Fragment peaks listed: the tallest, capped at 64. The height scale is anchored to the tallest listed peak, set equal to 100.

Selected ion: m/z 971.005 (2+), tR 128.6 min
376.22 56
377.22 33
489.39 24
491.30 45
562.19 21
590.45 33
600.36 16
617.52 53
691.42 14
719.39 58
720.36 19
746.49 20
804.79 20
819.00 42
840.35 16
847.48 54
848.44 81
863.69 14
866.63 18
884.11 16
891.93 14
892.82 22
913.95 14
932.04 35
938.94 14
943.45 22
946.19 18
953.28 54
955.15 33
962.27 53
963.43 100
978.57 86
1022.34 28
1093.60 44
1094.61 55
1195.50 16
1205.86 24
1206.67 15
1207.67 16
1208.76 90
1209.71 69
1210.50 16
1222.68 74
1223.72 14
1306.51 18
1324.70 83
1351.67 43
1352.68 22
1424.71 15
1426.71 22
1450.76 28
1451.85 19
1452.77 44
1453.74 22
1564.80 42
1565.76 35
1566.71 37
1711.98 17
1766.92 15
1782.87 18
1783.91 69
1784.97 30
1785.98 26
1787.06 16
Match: [+229.1629]-FNVEEDMTEQIK[+229.1629] - 99%
Modified residues: a TMT 6/10/11-plex tag on the N-terminus and a TMT 6/10/11-plex tag on K12 | Elemental formula: C79[13C]8H139N17[15N]2O28S | Calculated monoisotopic mass: 1939.9967 Da | Species: Homo sapiens
Fragment assignments:
- y1+, 376.22
- y2+, 489.39
- b2+, 491.30
- b3+, 590.45
- y3-NH3+, 600.36
- y3+, 617.52
- a4+, 691.42
- b4+, 719.39
- b4+ M+1, 720.36
- y4+, 746.49
- y5+, 847.48
- b5+, 848.44
- precursor-H2O++, 962.27
- b6+, 963.43
- y6+, 978.57
- y7+, 1093.60
- b7+, 1094.61
- b8+, 1195.50
- y8+, 1222.68
- y8+ M+1, 1223.72
- b9-H2O+, 1306.51
- b9+, 1324.70
- y9+, 1351.67
- y9+ M+1, 1352.68
- a10+, 1424.71
- y10+, 1450.76
- y10+ M+1, 1451.85
- b10+, 1452.77
- b10+ M+1, 1453.74
- y11+, 1564.80

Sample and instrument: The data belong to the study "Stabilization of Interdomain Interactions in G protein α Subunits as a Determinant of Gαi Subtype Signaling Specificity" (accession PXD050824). Species sampled: Homo sapiens. For digestion, trypsin was used. The measurements used Orbitrap Fusion as the mass spectrometer and CID for fragmentation. Fragments were measured at unit resolution, so match them within 0.5 m/z.